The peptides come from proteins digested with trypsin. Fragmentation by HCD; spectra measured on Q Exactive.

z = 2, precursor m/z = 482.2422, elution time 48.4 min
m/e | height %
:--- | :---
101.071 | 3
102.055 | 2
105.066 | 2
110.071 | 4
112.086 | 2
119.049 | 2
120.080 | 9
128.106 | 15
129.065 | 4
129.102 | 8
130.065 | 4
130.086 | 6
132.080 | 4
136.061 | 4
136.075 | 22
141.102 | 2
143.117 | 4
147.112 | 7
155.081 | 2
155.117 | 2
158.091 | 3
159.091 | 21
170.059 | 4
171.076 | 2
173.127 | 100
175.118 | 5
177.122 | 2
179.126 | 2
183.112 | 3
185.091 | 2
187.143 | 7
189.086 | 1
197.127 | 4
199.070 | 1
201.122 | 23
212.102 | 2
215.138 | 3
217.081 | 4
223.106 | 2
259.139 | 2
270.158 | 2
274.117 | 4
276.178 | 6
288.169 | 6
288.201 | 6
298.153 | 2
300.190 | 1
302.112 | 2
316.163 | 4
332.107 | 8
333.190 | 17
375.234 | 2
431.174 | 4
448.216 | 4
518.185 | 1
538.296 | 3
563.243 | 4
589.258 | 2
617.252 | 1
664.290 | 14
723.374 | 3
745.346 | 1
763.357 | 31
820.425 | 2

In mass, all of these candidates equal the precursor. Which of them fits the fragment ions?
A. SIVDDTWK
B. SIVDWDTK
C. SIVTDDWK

Candidate C: SIVTDDWK. Series b and y, matched ions: 6 for A, 5 for B and 8 for C.

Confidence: very high, 99%
Labelled peaks:
  173.127 a2
  763.357 y6
  201.122 b2
  159.091 imm W
  333.190 y2
  664.290 y5
  129.102 y1-H2O
  332.107 int TDD
  147.112 y1
  130.086 y1-NH3
  217.081 int TD
  448.216 y3
  431.174 int VTDD
  563.243 y4
  274.117 int DW-CO
  316.163 y2-NH3
  183.112 b2-H2O
  302.112 int DW
  745.346 y6-H2O
  189.086 int TD-CO
  300.190 b3
  199.070 int TD-H2O
  518.185 int TDDW